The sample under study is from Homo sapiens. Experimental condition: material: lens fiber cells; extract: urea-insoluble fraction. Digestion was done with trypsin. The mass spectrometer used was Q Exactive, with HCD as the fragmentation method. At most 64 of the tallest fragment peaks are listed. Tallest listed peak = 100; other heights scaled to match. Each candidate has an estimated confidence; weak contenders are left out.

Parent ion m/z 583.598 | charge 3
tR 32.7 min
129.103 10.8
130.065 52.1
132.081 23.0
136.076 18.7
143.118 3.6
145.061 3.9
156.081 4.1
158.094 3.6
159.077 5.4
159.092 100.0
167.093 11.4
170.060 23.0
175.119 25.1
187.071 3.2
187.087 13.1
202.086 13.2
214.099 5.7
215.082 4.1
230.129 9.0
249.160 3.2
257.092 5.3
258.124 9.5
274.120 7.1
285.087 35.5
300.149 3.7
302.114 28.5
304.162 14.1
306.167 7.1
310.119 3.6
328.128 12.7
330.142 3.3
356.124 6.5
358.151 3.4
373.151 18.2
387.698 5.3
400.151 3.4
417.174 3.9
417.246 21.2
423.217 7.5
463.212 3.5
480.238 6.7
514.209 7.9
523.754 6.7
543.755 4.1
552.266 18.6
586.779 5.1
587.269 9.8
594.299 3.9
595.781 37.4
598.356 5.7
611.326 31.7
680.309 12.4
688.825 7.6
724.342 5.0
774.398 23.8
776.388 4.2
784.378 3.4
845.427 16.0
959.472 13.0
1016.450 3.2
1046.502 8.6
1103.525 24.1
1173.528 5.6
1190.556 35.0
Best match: WDAWSGSNAYH(cam)IER (0.90)
Chemical formula: C78H105N23O24
Bond coverage: 12 of 13
Protein: Beta-crystallin A3 (CRYBA1, P05813)
Position in protein: 96-109
Observed mass: 1747.772 Da
Order taken from the database: W1-D2
Identified fragments:
- 136.076: immonium Y
- 145.061: int. SG
- 158.094: y1-NH3
- 159.077: int. DA-CO
- 159.092: immonium W
- 175.119: y1
- 187.071: int. DA
- 230.129: int. AW-CO
- 258.124: int. AW
- 274.120: a2
- 302.114: b2
- 304.162: y2
- 306.167: y4²⁺
- 330.142: int. GSNA
- 358.151: int. YH(cam)
- 373.151: b3
- 387.698: y5²⁺
- 417.246: y3
- 423.217: y6²⁺
- 480.238: y7²⁺
- 523.754: y8²⁺
- 543.755: y9-NH3²⁺
- 552.266: y9²⁺
- 586.779: y10-H2O²⁺
- 587.269: y10-NH3²⁺
- 594.299: y4-NH3
- 595.781: y10²⁺
- 611.326: y4
- 680.309: y11-NH3²⁺
- 688.825: y11²⁺
- 724.342: y12²⁺
- 774.398: y5
- 845.427: y6
- 959.472: y7
- 1046.502: y8
- 1103.525: y9
- 1173.528: y10-NH3
- 1190.556: y10